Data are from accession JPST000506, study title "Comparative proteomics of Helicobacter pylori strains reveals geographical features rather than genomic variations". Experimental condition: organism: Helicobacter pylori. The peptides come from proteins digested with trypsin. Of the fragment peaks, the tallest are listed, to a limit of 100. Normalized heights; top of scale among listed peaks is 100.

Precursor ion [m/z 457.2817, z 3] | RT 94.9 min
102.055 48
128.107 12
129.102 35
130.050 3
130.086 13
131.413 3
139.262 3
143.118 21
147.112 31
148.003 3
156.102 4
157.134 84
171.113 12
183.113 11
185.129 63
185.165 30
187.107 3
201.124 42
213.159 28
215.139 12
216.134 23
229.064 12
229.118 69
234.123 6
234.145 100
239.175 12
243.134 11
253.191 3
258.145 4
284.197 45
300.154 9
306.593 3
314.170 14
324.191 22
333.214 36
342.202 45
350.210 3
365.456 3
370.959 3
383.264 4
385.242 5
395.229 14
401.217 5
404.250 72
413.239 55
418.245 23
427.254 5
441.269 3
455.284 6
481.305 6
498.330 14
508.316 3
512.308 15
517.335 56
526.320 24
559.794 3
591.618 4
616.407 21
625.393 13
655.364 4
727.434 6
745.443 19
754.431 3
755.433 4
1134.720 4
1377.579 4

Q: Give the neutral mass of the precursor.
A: Evaluating 3 × (m/z − 1.00728) gives 1368.823 Da.

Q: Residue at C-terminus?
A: Lysine, K.

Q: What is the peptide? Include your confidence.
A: ALVELVEVLAVSK [0.99]

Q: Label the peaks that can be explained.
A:
m/z 102.055: Imm-E
m/z 129.102: y1-H2O+
m/z 130.086: y1-NH3+
m/z 143.118: int(AV-CO)
m/z 147.112: y1+
m/z 157.134: a2+
m/z 171.113: int(AV)
m/z 185.129: b2+
m/z 185.165: int(LV-CO)
m/z 187.107: int(VS)
m/z 201.124: int(VE-CO)
m/z 213.159: int(LV)
m/z 215.139: int(EL-CO)
m/z 216.134: y2-H2O+
m/z 229.118: int(VE)
m/z 234.145: y2+
m/z 243.134: int(EL)
m/z 258.145: int(AVS)
m/z 284.197: b3+
m/z 324.191: int(LVE-H2O)
m/z 333.214: y3+
m/z 342.202: int(LVE)
m/z 383.264: int(VLAV)
m/z 385.242: a4+
m/z 395.229: b4-H2O+
m/z 404.250: y4+
m/z 413.239: b4+
m/z 441.269: int(VELV)
m/z 455.284: int(LVEL)
m/z 498.330: a5+
m/z 508.316: b5-H2O+
m/z 517.335: y5+
m/z 526.320: b5+
m/z 616.407: y6+
m/z 625.393: b6+
m/z 727.434: y7-H2O+
m/z 745.443: y7+
m/z 754.431: b7+

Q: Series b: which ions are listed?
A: b2, b3, b4, b5, b6 and b7.